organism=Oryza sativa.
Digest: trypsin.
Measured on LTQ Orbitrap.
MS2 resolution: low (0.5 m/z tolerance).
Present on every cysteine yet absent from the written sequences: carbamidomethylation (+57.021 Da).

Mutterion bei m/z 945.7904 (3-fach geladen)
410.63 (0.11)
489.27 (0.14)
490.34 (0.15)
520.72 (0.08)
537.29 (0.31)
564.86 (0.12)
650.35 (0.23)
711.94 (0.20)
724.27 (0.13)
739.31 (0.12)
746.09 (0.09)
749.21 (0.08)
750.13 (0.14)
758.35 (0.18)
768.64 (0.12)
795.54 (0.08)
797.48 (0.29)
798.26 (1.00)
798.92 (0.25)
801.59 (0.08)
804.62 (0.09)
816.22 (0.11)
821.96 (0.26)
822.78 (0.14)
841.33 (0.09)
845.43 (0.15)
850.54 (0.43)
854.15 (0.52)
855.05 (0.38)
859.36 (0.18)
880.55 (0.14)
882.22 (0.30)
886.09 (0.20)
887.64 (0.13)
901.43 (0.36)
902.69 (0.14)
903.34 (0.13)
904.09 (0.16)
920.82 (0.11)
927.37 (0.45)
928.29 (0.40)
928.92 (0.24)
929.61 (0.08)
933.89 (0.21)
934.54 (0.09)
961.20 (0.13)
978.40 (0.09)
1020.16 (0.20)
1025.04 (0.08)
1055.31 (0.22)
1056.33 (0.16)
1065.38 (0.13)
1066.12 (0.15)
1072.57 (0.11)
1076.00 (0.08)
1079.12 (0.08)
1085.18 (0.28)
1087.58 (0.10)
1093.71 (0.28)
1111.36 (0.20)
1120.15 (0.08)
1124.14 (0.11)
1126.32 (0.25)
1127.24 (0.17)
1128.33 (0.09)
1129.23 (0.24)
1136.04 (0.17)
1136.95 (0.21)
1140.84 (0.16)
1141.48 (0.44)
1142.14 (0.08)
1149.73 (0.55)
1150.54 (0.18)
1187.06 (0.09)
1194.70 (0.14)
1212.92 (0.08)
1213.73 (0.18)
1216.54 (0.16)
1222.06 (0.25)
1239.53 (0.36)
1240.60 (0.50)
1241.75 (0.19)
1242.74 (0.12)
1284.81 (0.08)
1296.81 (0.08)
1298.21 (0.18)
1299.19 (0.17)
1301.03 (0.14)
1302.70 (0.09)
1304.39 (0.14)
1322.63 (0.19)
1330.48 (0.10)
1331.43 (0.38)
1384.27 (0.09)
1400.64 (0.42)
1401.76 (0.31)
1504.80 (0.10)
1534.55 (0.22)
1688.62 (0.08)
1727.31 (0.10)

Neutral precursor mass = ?
Multiplying (m/z − 1.00728) by 3 gives a neutral mass of 2834.349 Da.

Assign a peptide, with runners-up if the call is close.
HTGPGVLSMANAGPNTNGSQFFICTTR, probability 0.98

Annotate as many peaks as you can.
537.29  y4
650.35  y5
749.21  b8
797.48  y6
821.96  y14^2
850.54  y15^2
880.55  b9
882.22  b19^2
886.09  y16^2
978.40  y18^2
1020.16  b21^2
1065.38  b11
1072.57  y8
1087.58  y20^2
1093.71  b22^2
1216.54  y10
1222.06  y23^2
1330.48  y11
1331.43  b26^2